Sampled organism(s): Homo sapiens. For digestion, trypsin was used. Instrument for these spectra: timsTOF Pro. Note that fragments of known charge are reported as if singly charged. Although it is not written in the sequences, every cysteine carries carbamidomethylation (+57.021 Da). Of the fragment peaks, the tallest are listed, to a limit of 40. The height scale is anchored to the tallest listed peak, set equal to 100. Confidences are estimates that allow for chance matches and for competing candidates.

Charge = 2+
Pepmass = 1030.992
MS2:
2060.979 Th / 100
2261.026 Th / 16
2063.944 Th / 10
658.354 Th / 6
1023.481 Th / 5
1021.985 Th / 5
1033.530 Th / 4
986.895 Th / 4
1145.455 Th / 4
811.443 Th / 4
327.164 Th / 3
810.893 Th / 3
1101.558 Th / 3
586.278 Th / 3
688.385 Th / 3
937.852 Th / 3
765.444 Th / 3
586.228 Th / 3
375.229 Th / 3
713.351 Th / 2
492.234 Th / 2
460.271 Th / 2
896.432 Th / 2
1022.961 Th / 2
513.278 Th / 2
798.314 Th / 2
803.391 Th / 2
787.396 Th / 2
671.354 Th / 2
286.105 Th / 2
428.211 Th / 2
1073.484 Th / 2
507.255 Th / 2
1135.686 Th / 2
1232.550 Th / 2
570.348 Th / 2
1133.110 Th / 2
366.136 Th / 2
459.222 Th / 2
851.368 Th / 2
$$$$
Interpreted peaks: [(658.354, "y5"), (787.396, "y6 +E"), (1232.550, "y10"), (811.443, "b7-H2O"), (1021.985, "parent-H2O²⁺"), (2060.979, "parent")]
Candidate: ELLSSWLQSDDEPEKER (uncertain)